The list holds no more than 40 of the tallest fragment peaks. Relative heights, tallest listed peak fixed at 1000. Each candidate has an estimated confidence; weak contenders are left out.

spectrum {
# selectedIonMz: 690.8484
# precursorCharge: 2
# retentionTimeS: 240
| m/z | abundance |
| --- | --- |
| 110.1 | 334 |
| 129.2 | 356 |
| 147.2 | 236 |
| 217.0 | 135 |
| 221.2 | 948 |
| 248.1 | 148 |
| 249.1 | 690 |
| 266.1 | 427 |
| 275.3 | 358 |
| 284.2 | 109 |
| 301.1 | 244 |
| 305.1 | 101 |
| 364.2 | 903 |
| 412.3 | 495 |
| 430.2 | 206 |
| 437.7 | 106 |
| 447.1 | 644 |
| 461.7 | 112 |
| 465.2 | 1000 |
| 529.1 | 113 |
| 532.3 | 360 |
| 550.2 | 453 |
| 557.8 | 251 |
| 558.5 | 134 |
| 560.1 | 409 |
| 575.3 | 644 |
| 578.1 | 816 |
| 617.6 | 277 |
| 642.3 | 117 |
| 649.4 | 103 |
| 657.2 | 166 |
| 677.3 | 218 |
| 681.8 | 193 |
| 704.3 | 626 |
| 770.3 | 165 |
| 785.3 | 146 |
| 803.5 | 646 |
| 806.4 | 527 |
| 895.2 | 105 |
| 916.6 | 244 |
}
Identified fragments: Imm-H = 110.1 | y1-H2O = 129.2 | y1 = 147.2 | a2 = 221.2 | b2 = 249.1 | y2 = 275.3 | b3 = 364.2 | y3 = 412.3 | b4-H2O = 447.1 | b4 = 465.2 | y4 = 575.3 | a6 = 649.4 | b6 = 677.3 | prec-H2O 2+ = 681.8 | y5 = 704.3 | y6 = 803.5 | b7 = 806.4 | y7 = 916.6
Rank 1: (pyro)-QHDTLVEYHKK (prob. 99%)
Calculated mass: 1379.6834 Da | Precursor mass error: -0.8 ppm | Intensity explained: 64% | Bonds covered: 9 of 10

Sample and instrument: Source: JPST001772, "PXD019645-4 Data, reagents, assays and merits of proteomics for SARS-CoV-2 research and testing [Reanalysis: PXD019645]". Spectral libraries for DIA and PRM assays of viral proteins were also generated. The sample was digested using trypsin. Mass spectrometer: Orbitrap Fusion Lumos. Low-resolution MS/MS; allow 0.5 m/z on fragment masses.